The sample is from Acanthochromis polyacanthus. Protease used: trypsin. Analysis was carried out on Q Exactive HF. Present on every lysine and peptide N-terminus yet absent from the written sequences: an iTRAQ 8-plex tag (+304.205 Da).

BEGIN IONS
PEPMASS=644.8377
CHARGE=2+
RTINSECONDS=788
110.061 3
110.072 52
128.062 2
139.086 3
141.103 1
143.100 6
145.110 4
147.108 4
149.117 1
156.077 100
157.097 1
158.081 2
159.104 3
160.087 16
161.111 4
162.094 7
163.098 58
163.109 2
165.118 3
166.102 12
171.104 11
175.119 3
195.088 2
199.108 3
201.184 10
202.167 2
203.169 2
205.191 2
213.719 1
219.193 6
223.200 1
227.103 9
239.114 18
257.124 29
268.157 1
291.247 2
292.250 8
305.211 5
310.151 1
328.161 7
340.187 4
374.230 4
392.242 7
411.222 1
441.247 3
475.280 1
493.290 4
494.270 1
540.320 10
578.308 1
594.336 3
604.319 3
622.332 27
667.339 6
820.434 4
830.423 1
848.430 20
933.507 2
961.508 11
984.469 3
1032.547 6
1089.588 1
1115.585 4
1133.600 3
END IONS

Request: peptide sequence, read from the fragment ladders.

The precursor m/z of 644.8377 at charge 2+ translates to a neutral mass of 1287.661 Da.

y series from the C-terminal end, starting value H2O + H+ (19.018):
y1 156.077: +137.059 = H
y2 257.124: +101.047 = T
y3 328.161: +71.037 = A
y4 441.247: +113.086 = L/I
y6 667.339: +226.092 = a gap (could be E + P, in either order)
From the last y ion to the intact peptide (MH+): 621.33 = a gap (could be M + W, after taking off the terminal +304.21, in either order)

Reading from the N-terminal end, the b series starts at a proton (1.007):
b1 392.242: +391.235 = S with the terminal +304.21
b2 493.290: +101.048 = T
b3 622.332: +129.042 = E
b5 848.430: +226.098 = a gap (could be E + P, in either order)
b6 961.508: +113.078 = L/I
b7 1032.547: +71.039 = A
b8 1133.600: +101.053 = T
From the final b ion to the whole peptide (MH+ minus water): 137.06 = H

Sequence with mass gaps: STE[226.098]LATH. Mass does not tell L from I, so L stands for either.

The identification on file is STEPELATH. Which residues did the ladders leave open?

226.098 Da is PE, whose residues add up to 226.095.
The peptide's calculated mass is 1287.661 Da.

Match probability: 99%
Peak annotations: 110.072 = imm H, 156.077 = y1, 199.108 = internal-EP-CO, 227.103 = internal-EP, 239.114 = y2-H2O, 257.124 = y2, 305.211 = intact tag, 310.151 = y3-H2O, 328.161 = y3, 340.187 = internal-PEL, 392.242 = b1, 411.222 = internal-PELA, 441.247 = y4, 475.280 = b2-H2O, 493.290 = b2, 594.336 = a3, 604.319 = b3-H2O, 622.332 = b3, 667.339 = y6, 820.434 = a5, 830.423 = b5-H2O, 848.430 = b5, 961.508 = b6, 1032.547 = b7, 1115.585 = b8-H2O, 1133.600 = b8